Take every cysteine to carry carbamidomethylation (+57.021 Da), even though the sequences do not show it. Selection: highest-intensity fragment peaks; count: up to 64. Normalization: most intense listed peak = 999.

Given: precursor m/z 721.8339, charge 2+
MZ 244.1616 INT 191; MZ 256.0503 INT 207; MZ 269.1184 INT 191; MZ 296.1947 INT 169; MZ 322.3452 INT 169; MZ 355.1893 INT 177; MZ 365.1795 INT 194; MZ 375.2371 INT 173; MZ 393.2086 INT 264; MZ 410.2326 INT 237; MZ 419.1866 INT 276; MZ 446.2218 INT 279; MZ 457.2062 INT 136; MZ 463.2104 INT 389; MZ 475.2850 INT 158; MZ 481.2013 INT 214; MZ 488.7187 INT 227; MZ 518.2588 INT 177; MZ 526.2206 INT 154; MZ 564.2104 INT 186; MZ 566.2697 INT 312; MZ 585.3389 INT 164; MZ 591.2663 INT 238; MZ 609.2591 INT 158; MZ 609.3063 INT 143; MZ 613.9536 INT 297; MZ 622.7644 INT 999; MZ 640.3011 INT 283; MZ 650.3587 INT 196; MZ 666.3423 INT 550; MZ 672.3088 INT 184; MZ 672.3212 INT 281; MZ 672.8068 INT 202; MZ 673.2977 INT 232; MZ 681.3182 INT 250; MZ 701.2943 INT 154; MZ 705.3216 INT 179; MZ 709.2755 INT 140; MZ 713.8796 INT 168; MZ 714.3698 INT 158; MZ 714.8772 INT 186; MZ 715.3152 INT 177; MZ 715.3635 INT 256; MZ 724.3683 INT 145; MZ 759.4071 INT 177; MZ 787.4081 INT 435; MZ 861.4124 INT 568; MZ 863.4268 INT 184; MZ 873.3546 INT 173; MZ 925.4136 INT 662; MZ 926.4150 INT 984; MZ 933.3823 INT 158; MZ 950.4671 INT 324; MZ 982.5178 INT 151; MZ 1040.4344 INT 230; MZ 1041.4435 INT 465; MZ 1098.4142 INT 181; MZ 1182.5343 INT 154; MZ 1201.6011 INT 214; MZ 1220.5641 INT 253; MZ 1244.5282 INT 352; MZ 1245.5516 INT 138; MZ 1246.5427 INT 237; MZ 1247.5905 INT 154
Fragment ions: 393.2086: y3-CH4SO, 419.1866: internal VGFD, 457.2062: y3, 463.2104: y7++, 518.2588: b5, 526.2206: y4-H2O, 566.2697: b10-H2O++, 622.7644: y10++, 640.3011: y11-CH4SO++, 672.3088: y11++, 672.8068: y11++ M+1, 673.2977: y5-H2O, 861.4124: y7-CH4SO, 925.4136: y7, 1040.4344: y8, 1244.5282: y10
Best match: VVGFDPHFSYM(ox)K
ID confidence: weak
Precursor neutral mass: 1441.653 Da

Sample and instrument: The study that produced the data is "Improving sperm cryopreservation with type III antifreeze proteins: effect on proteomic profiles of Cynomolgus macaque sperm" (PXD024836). Experimental condition: organism: Macaca fascicularis; material: sperm. Protein digestion was performed with trypsin. Which instrument? timsTOF Pro.